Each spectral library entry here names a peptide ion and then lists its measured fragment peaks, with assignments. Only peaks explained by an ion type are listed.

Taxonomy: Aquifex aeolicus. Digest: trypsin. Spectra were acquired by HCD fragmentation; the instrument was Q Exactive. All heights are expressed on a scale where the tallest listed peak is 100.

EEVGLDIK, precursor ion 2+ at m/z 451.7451
157.097	4	internal-VG
171.113	5	internal-GL
201.123	7	internal-EV-CO
229.118	3	internal-EV
231.097	22	a2
241.082	22	b2-H2O
242.186	5	y2-H2O
259.092	16	b2
260.197	50	y2
270.179	3	internal-VGL
286.139	27	internal-EVG
322.702	4	y6^2+
340.150	11	b3-H2O
358.198	1	y3-NH3
375.223	22	y3
385.207	17	internal-VGLD
397.171	10	b4-H2O
399.224	6	internal-EVGL
470.298	4	y4-H2O
488.308	9	y4
527.319	1	y5-H2O
545.329	100	y5
644.397	39	y6
755.425	2	y7-H2O
773.438	2	y7
Estimated confidence: 0.99

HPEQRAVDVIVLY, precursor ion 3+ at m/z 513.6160
171.112	6	internal-AV
182.081	70	y1
185.165	34	internal-VI-CO
213.159	10	internal-VI
235.120	10	b2
258.107	7	internal-EQ
295.165	16	y2
458.224	11	b8-H2O^2+
467.229	40	b8^2+
507.757	13	b9-H2O^2+
516.764	81	b9^2+
564.301	23	b10-H2O^2+
573.306	100	b10^2+
613.837	13	b11-H2O^2+
622.841	34	b11^2+
933.456	10	b8
1032.525	16	b9
1145.607	16	b10
1244.673	7	b11
Estimated confidence: 0.99

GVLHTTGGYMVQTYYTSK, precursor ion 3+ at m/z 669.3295
234.145	17	y2
335.192	30	y3
436.709	14	y7-H2O^2+
498.258	21	y4
661.317	31	y5
723.378	30	b8
762.367	60	y6
858.448	25	a9
868.424	13	b9-H2O
872.414	19	y7-H2O
873.399	40	y7-NH3
886.440	100	b9
890.423	60	y7
989.492	38	y8
1017.481	81	b10
1116.552	16	b11
Estimated confidence: 0.99

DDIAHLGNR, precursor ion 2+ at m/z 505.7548
175.119	21	y1
181.107	5	internal-AH-CO
201.123	8	internal-DI-CO
203.066	10	a2
209.104	14	internal-AH
229.117	4	internal-DI
231.061	25	b2
251.149	7	internal-HL
289.160	4	y2
298.667	73	y5^2+
316.150	10	a3
322.186	9	internal-IAH
334.185	31	y6^2+
344.145	29	b3
346.183	55	y3
390.727	25	y7^2+
415.181	5	b4
442.240	4	y4-NH3
448.240	14	y8^2+
459.267	81	y4
496.746	7	parent-H2O^2+
497.243	7	parent-NH3^2+
524.247	11	a5
552.240	20	b5
579.298	6	y5-NH3
596.326	94	y5
650.339	5	y6-NH3
665.324	7	b6
667.363	100	y6
780.445	12	y7
Estimated confidence: 0.99